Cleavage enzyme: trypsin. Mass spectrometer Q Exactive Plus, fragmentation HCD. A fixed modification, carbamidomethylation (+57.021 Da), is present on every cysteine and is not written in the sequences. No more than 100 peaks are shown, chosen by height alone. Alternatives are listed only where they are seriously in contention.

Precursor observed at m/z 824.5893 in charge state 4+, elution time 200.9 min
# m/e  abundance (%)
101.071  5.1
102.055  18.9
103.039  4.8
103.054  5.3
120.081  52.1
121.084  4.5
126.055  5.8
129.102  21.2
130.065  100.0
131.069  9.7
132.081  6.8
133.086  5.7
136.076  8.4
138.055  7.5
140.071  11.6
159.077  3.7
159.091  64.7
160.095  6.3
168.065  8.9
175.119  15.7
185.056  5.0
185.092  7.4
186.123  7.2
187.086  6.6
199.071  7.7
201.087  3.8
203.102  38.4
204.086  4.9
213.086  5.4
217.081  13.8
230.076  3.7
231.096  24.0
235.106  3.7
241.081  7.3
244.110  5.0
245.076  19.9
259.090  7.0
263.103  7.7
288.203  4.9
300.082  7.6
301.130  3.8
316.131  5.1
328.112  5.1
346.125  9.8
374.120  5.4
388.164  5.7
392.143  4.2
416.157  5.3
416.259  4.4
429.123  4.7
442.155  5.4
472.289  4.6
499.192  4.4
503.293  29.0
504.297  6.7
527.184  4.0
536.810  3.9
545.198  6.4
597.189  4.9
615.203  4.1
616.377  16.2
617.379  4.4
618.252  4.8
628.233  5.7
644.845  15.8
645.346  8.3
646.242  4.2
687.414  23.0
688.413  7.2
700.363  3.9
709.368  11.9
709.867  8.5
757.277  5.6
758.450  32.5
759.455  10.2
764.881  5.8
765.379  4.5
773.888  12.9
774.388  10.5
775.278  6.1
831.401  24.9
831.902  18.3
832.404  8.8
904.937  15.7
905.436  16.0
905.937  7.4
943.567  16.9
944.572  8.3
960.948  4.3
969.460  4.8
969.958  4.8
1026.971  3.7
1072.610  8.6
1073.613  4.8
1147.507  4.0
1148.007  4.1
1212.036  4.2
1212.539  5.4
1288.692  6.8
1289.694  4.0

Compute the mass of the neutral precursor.
Evaluating 4 × (m/z − 1.00728) gives 3294.328 Da.

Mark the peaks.
159.091 immonium W
120.081 immonium F
203.102 a(2)
758.450 y(7)
503.293 y(4)
831.401 y(15)++
231.096 b(2)
687.414 y(6)
245.076 internal ED
102.055 immonium E
831.902 y(15)++ 13C
943.567 y(9)
616.377 y(5)
905.436 y(16)++ 13C
644.845 y(12)++
904.937 y(16)++
175.119 y(1)
217.081 internal ES
773.888 y(14)++
709.368 y(13)++
774.388 y(14)++ 13C
759.455 y(7) 13C
346.125 b(3)
832.404 y(15)++ 13C2
1072.610 y(10)
709.867 y(13)++ 13C
944.572 y(9) 13C
645.346 y(12)++ 13C
199.071 internal ES-H2O
263.103 internal FD
905.937 y(16)++ 13C2
241.081 internal EE-H2O
186.123 internal GK
688.413 y(6) 13C
259.090 internal EE
1288.692 y(12)
504.297 y(4) 13C
160.095 immonium W 13C
764.881 y(14)-H2O++
628.233 b(6)-H2O
757.277 b(7)-H2O
1212.539 y(21)-H3PO4++ 13C
213.086 b(2)-H2O
442.155 b(5)-H2O
374.120 internal DEE
416.157 internal DGGW
316.131 internal WE
328.112 b(3)-H2O
101.071 immonium Q
244.110 internal GW
288.203 y(2)
1073.613 y(10) 13C
618.252 a(6)
969.460 y(17)++
969.958 y(17)++ 13C
472.289 y(9)++
765.379 y(14)-H2O++ 13C
121.084 immonium F 13C
617.379 y(5) 13C
416.259 y(3)
960.948 y(17)-NH3++
392.143 internal DEF
1212.036 y(21)-H3PO4++
646.242 b(6)
1289.694 y(12) 13C
536.810 y(10)++
700.363 y(13)-H2O++
301.130 internal GGW
1026.971 y(18)++
230.076 internal DGG
235.106 internal FD-CO

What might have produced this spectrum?
TEDGGWEWS(+79.97)DDEFDEESEEGKAAISQLR
Chance of being right: 99%

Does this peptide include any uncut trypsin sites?
Cleavage did not occur after K21; the total is 1.

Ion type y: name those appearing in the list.
y1, y2, y3, y4, y5, y6, y7, y9, y10, y12, y13, y14, y15, y16, y17 and y18.

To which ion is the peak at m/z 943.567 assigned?
m/z 943.567, ion y(9), the last 9 residues (GKAAISQLR), charge 1+.